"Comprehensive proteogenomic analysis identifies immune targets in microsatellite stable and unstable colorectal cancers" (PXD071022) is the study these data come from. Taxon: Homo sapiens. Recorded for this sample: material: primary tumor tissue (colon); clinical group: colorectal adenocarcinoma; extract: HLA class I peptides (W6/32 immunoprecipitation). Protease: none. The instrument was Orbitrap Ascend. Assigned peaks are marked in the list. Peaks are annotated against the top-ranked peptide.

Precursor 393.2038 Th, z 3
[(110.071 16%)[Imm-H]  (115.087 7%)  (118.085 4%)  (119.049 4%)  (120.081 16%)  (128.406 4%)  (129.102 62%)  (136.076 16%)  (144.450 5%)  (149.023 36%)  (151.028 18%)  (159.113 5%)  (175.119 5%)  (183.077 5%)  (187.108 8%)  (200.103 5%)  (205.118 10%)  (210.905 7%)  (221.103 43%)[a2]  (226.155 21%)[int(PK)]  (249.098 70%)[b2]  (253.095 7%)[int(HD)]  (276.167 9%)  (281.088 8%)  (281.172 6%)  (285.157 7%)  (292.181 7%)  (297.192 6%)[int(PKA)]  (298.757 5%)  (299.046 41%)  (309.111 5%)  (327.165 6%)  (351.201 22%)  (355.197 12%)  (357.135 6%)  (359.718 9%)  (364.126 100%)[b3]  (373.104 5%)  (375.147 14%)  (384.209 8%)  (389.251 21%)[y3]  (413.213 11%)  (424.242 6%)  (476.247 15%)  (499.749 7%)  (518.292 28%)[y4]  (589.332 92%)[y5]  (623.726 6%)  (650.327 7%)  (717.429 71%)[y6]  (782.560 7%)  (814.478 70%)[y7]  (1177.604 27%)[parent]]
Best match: (pyro)-QHDPKAETRL, probability 99%
Modifications: cyclisation to pyroglutamate on the N-terminus
Chemical formula: C50H80N16O17
Calculated monoisotopic mass: 1176.5887 Da
Matched intensity: 56%
Cleavages seen: 6 of 9
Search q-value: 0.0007
From protein: Bridge-like lipid transfer protein family member 1 (BLTP1, Q2LD37)
Position in protein: 118-127
Measured neutral mass: 1176.590 Da